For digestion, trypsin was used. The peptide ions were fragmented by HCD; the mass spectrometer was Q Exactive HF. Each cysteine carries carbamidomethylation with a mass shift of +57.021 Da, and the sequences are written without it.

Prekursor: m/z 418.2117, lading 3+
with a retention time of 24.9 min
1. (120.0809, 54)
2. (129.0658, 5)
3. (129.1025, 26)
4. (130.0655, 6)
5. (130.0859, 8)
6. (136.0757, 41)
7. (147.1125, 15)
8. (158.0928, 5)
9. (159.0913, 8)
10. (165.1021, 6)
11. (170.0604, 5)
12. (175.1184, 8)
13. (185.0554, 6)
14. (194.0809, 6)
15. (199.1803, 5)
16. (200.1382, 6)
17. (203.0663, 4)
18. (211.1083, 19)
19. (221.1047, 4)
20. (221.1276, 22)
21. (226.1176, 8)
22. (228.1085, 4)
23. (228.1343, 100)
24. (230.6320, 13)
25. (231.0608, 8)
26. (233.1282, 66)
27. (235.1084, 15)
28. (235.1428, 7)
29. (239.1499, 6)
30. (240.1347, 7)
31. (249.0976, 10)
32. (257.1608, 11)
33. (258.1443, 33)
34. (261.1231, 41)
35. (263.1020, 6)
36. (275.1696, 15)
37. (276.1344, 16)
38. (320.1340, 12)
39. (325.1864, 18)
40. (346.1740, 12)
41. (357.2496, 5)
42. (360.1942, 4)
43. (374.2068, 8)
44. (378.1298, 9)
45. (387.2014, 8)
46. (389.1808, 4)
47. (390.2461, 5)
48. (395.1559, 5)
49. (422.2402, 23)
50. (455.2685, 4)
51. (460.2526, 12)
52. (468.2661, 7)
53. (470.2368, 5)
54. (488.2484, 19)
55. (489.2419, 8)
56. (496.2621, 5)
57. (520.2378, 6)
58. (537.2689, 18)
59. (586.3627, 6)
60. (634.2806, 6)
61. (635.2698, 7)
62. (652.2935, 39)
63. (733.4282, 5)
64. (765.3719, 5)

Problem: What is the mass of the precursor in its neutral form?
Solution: It is 1251.613 Da, since (m/z − 1.00728) × 3 gives that value.

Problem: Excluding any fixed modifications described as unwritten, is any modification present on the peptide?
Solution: None.

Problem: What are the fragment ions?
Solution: 120.0809 imm F | 129.1025 y1-H2O | 130.0859 y1-NH3 | 136.0757 imm Y | 147.1125 y1 | 200.1382 a2 | 203.0663 internal DD-CO | 211.1083 b2-NH3 | 226.1176 internal QP | 228.1343 b2 | 231.0608 internal DD | 233.1282 internal PY-CO | 235.1084 internal DF-CO | 257.1608 y2-H2O | 258.1443 y2-NH3 | 261.1231 internal PY | 263.1020 internal DF | 275.1696 y2 | 276.1344 internal FQ | 325.1864 b3 | 374.2068 internal PYL | 378.1298 internal DDF | 389.1808 internal QPY | 422.2402 y3 | 460.2526 a4 | 470.2368 b4-H2O | 488.2484 b4 | 520.2378 y4-NH3 | 537.2689 y4 | 634.2806 y5-H2O | 635.2698 y5-NH3 | 652.2935 y5 | 765.3719 y6

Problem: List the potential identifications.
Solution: VQPYLDDFQK
Reliability: 99%

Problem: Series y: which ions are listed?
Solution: y1, y2, y3, y4, y5 and y6.